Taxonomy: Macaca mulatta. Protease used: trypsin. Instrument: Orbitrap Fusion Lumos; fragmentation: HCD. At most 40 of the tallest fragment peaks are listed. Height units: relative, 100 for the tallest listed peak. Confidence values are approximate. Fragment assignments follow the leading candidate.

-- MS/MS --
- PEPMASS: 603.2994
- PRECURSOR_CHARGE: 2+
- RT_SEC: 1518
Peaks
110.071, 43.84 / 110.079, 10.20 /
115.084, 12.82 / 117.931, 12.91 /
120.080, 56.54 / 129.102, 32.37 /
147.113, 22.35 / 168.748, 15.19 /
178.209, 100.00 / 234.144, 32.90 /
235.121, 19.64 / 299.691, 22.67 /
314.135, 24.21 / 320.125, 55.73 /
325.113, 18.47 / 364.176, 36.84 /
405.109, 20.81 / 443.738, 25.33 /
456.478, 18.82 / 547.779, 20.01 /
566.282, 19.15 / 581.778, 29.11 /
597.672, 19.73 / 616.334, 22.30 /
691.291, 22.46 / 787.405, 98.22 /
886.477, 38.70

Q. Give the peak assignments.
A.
mz,ion
147.113,y1+ +K
234.144,y2+ +S
616.334,y5+ +PRE
787.405,y7+ +GN
886.477,y8+ +V
443.738,y8++
320.125,b3+ +DGF
129.102,y1-H2O+
120.080,immonium F

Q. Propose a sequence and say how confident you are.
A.
  DGFVGNPRESK, probability 99%

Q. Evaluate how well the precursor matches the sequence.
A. Calc. m/z 603.2991, error +0.5 ppm.

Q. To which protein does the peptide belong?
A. Ig-like domain-containing protein (EGK_18625, G7MWV9), residues 268 to 278 (other genes whose proteins hold it: 6).

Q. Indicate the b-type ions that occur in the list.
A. b3.